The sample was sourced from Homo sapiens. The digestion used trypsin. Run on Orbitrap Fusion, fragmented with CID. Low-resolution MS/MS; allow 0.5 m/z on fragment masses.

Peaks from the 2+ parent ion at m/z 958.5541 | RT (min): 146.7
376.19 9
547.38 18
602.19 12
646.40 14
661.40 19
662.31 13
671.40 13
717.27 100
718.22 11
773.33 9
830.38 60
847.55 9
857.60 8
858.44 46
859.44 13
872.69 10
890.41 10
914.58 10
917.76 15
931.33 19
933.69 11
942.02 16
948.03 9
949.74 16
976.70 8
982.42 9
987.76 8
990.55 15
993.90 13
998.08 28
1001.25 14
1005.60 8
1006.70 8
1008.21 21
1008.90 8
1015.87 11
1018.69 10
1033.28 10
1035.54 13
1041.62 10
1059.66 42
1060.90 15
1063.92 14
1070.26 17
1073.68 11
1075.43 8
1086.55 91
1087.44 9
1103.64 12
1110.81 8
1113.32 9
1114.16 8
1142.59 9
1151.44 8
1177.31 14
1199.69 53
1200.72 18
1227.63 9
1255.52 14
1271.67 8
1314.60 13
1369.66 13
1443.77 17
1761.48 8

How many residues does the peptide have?
Residues: 14.

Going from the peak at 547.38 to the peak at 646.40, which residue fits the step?
Difference 99.02, in line with valine (V) (residue mass 99.07).

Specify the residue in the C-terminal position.
The residue is lysine (K).

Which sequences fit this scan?
(tmt)-GSVEDIPVMLVGNK(tmt)
Estimated confidence: 99%
Alternative assignments: none found

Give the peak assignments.
376.19: y1
547.38: y3
602.19: b4
646.40: y4
717.27: b5
718.22: b5 iso1
830.38: b6
890.41: y6
949.74: precursor-H2O++
1086.55: y8
1087.44: y8 iso1
1199.69: y9
1200.72: y9 iso1
1314.60: y10
1369.66: b11
1443.77: y11

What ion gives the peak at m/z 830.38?
Peak at m/z 830.38, assigned b6: the first 6 residues (GSVEDI), charge 1+.

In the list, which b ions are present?
b4, b5, b6 and b11.

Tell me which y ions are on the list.
y1, y3, y4, y6, y8, y9, y10 and y11.

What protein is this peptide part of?
GTP-binding protein Di-Ras1 (DIRAS1, O95057), residues 109 to 122.